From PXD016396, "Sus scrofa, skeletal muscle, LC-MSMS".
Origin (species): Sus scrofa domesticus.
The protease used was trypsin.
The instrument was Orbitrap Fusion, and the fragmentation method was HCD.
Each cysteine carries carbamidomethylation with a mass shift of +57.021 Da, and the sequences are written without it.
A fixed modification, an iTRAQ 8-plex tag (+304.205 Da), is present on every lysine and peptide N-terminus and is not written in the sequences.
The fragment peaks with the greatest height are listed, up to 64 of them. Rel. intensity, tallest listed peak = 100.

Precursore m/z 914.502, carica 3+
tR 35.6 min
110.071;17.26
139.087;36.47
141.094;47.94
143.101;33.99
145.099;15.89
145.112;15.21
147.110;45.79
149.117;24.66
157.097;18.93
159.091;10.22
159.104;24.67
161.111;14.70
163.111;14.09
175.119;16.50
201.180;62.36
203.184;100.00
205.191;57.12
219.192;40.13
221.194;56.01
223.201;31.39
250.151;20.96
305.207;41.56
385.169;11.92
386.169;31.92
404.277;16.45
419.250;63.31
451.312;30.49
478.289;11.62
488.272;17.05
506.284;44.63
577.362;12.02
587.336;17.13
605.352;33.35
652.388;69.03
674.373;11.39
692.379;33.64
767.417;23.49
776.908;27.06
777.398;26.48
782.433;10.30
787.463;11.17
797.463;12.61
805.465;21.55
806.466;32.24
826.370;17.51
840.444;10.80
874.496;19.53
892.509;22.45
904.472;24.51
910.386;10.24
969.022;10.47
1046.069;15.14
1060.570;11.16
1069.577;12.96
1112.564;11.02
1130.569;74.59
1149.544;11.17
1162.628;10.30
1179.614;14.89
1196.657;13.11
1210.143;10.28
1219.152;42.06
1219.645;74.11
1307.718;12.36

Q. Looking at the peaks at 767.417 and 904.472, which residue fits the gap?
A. Spacing 137.055 -> histidine (H), residue mass 137.059.

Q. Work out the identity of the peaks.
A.
ion	m/z
y1	451.312
y4	652.388
y5	767.417
y6	904.472
y8	1130.569
y12^2	969.022
b1	419.250
b2	506.284
b3	605.352
b4	692.379
b5	805.465
b6	892.509
b8	1179.614
b9^2	806.466
y8-H2O	1112.564
b2-H2O	488.272
b3-H2O	587.336
b4-H2O	674.373
b5-H2O	787.463
b6-H2O	874.496
b7-H2O	1060.570
b9-H2O^2	797.463
a2	478.289
a3	577.362
immonium H	110.071
immonium W	159.091

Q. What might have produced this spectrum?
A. NSVSLSWTKPEHDGGSK
Confidence: very strong, 99%

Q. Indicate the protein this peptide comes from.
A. Titin (A0A480SN35), residues 17920 to 17936 (shared; other genes: 20).

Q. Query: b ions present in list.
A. b1, b2, b3, b4, b5, b6, b8 and b9.

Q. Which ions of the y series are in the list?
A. y1, y4, y5, y6, y8 and y12.

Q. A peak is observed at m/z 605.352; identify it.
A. Identity of m/z 605.352: b3 - the first 3 residues (NSV), charge 1+.